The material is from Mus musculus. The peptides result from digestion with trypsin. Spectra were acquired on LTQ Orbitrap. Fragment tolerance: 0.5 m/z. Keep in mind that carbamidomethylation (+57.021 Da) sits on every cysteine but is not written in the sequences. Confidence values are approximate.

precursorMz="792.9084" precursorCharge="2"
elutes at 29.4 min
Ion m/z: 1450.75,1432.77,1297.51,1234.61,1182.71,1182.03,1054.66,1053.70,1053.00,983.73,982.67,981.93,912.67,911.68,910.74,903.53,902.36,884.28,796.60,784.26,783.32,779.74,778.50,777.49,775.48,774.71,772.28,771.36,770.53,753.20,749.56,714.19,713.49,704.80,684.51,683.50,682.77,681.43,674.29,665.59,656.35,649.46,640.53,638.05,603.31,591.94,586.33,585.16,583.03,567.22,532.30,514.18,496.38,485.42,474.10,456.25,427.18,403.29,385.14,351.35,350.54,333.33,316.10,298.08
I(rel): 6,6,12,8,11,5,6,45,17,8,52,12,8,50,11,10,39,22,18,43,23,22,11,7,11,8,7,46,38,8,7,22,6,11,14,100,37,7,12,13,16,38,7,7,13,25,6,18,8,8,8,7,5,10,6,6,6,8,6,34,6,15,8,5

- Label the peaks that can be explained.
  {"333.33": "y3-H2O", "351.35": "y3", "385.14": "b4-H2O", "403.29": "b4", "456.25": "y8(2+)", "485.42": "y4", "514.18": "b5-H2O", "532.30": "b5", "583.03": "y11-H2O(2+)", "585.16": "b6-H2O", "591.94": "y11(2+)", "603.31": "b6", "640.53": "y12-H2O(2+)", "649.46": "y12(2+)", "656.35": "b7-H2O", "665.59": "y6-H2O", "674.29": "b7", "683.50": "y6", "684.51": "y6+i", "714.19": "y13(2+)", "749.56": "y14(2+)", "771.36": "b8-H2O", "772.28": "b8-H2O+i", "778.50": "y7-H2O", "784.26": "precursor-H2O(2+)", "796.60": "y7", "902.36": "b9", "903.53": "b9+i", "911.68": "y8", "912.67": "y8+i", "982.67": "y9", "983.73": "y9+i", "1053.70": "y10", "1054.66": "y10+i", "1182.71": "y11", "1234.61": "b12", "1432.77": "b14"}

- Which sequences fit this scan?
  1. SAEDEAADLPTK(+6)PTK(+6) (confident)

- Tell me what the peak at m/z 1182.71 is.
  m/z 1182.71 is identified as y11, representing the last 11 residues (EAADLPTKPTK), charge 1+.

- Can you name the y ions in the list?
  y3, y4, y6, y7, y8, y9, y10, y11, y12, y13 and y14.